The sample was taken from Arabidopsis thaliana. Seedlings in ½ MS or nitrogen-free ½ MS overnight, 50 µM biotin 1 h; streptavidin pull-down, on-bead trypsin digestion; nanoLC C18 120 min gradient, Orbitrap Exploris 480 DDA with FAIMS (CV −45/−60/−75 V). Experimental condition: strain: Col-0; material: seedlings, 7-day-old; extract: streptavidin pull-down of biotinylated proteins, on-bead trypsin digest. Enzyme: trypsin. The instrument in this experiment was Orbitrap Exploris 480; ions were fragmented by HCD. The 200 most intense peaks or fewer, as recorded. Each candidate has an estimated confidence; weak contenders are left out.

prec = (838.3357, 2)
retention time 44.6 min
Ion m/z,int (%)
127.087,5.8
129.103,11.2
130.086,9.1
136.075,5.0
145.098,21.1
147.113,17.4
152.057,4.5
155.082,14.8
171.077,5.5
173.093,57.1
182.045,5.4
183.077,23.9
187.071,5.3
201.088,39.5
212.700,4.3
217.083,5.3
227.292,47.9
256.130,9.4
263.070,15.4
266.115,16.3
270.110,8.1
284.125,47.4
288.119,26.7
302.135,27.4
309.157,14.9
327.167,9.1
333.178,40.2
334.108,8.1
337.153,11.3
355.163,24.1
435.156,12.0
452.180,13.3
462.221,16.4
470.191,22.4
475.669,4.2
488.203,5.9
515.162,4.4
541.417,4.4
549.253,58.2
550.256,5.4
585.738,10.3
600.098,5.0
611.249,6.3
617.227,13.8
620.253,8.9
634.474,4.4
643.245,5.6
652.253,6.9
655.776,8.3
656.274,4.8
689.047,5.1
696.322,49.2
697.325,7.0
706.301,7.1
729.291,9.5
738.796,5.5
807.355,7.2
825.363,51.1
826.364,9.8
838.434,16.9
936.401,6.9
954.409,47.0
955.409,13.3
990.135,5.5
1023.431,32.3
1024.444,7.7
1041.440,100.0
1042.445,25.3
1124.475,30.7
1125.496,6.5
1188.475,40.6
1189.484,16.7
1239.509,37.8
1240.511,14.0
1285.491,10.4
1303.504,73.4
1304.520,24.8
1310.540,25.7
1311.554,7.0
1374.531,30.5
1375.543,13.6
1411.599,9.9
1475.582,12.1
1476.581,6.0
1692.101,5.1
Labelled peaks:
y1 +K	147.113
y3 +GE	333.178
y4 +E	462.221
y5 +S	549.253
y6 +F	696.322
y7 +E	825.363
y8 +E	954.409
y9 +S	1041.440
y10 +M[Oxidation]	1188.475
y11 +D	1303.504
y11++	652.253
y12 +A	1374.531
y13 +T	1475.582
b2 +EA	201.088
b3 +T	302.135
b5 +AD	488.203
y1-H2O	129.103
y1-NH3	130.086
y7-H2O	807.355
y8-H2O	936.401
y9-H2O	1023.431
y10-CH4SO	1124.475
y10-H2O++	585.738
y11-CH4SO	1239.509
y11-H2O	1285.491
y11-CH4SO++	620.253
y11-H2O++	643.245
y12-CH4SO	1310.540
y13-CH4SO	1411.599
y13-H2O++	729.291
b2-H2O	183.077
b3-H2O	284.125
b4-H2O	355.163
b5-H2O	470.191
b6-H2O	617.227
a2	173.093
internal AD	187.071
internal SE	217.083
internal DM[Oxidation]	263.070
internal TAD-H2O	270.110
internal TAD	288.119
internal ADM[Oxidation]	334.108
internal TADM[Oxidation]	435.156
y5 isotope	550.256
y6 isotope	697.325
y7 isotope	826.364
y8 isotope	955.409
y9 isotope	1042.445
y10 isotope	1189.484
y11-CH4SO isotope	1240.511
y12-CH4SO isotope	1311.554
y12 isotope	1375.543
y13 isotope	1476.581
ID: EATADM[Oxidation]SEEFSEGEK
Estimated confidence: high
Modified residues: oxidation on M6
Theoretical neutral mass: 1674.6567 Da
Mass error: +0.1 ppm
Explained intensity: 79%
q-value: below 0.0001
From protein: Sucrose-phosphate synthase 1 (SPS1, Q94BT0)
Order not fixed by the main ion series: E1-A2, G13-E14